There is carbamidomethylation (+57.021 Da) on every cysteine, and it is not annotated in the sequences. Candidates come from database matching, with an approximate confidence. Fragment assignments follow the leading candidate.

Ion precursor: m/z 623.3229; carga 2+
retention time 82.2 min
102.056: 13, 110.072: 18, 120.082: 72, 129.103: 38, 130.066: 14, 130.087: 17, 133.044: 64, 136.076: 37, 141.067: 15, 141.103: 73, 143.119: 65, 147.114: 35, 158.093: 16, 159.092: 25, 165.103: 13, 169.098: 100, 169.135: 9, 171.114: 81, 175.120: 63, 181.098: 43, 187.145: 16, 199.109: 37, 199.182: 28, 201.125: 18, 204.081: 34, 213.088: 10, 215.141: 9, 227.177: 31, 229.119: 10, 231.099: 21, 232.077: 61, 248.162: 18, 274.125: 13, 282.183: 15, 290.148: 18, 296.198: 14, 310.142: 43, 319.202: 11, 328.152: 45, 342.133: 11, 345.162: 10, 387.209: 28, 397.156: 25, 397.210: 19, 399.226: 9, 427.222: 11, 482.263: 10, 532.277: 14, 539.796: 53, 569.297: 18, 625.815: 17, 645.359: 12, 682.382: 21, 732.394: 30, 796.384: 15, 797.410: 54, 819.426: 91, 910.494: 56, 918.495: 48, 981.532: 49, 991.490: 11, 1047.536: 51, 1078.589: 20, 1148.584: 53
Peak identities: immonium E (102.056) | y1-NH3 (158.093) | a2 (171.114) | y1 (175.120) | b2-H2O (181.098) | b2 (199.109) | y2 (290.148) | b3-H2O (310.142) | b3 (328.152) | a4 (399.226) | b4 (427.222) | y4 (532.277) | y5 (645.359) | y6 (732.394) | y7 (819.426) | y8 (918.495) | y9 (1047.536) | y10 (1148.584)
Plausible peptides: {"PTEVSSILEDR": "99%"}
Mods: none | Elemental formula: C52H88N14O21 | Intensity explained: 34% | Bond coverage: 9 of 10 | Taxon: Candida albicans | Neutral mass: 1244.631 Da | Specificity: one end was not made by the enzyme

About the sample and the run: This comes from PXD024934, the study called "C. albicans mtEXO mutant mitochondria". The biological source of the sample is Candida albicans. The sample was digested using trypsin. Precursors were fragmented using HCD; instrument: LTQ Orbitrap Elite.